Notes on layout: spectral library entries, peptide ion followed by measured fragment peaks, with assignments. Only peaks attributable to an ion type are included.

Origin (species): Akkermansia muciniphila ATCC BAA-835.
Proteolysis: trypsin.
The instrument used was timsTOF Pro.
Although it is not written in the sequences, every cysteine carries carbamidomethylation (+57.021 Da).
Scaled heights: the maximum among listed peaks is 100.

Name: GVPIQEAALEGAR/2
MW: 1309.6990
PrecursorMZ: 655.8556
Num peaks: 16
303.180 2 y(3)
339.202 3 internal PIQ
432.217 3 y(4)
472.743 2 y(9) 2+
495.291 2 b(5)
539.280 3 internal PIQEA
545.304 1 y(5)
616.340 5 y(6)
687.375 6 y(7)
816.419 9 y(8)
926.471 2 y(9)-H2O
927.453 1 y(9)-NH3
944.477 11 y(9)
1137.587 5 y(11)-NH3
1154.613 100 y(11)
1310.700 5 precursor
How sure: 0.99